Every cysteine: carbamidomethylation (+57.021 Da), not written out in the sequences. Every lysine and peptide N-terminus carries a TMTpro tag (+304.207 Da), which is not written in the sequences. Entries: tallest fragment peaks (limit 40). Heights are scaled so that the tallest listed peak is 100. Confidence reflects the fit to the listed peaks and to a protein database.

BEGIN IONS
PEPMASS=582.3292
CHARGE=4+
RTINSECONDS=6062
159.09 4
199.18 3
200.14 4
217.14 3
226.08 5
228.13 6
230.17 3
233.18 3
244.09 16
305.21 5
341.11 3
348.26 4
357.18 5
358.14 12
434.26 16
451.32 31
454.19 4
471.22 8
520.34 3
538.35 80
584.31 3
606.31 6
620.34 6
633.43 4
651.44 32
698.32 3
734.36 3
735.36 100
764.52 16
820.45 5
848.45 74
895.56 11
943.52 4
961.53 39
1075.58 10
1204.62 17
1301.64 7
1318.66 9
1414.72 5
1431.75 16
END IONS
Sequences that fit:
1) EWDLLNENIMLLSK, probability 99%
Mods: only the fixed ones
Chemical formula: C93[13C]14H174N20[15N]4O30S
Explained intensity: 94%
Bond coverage: 13 of 13
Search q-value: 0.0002
Observed mass: 2325.288 Da
Assignments: 159.09 (Imm-W); 200.14 (LN-28 internal); 226.08 (NE-18 internal); 228.13 (LN internal); 244.09 (NE internal); 305.21 (tag ion); 357.18 (LNE internal); 358.14 (NEN internal); 434.26 (b1); 451.32 (y1); 471.22 (LNEN internal); 520.34 (y2-18); 538.35 (y2); 620.34 (b2); 633.43 (y3-18); 651.44 (y3); 735.36 (b3); 764.52 (y4); 820.45 (a4); 848.45 (b4); 895.56 (y5); 943.52 (b5-18); 961.53 (b5); 1075.58 (b6); 1204.62 (b7); 1301.64 (b8-17); 1318.66 (b8); 1414.72 (b9-17); 1431.75 (b9)

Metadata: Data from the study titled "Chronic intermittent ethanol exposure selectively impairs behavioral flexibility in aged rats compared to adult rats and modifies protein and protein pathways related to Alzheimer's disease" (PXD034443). The sample was prepared from Rattus norvegicus. The sample: material: hippocampus; time: aged (70 weeks old at start); tmt mix: ethanol gavage and water gavage rats; fraction: 8. Digestion of the proteins employed trypsin. The data come from Q Exactive HF.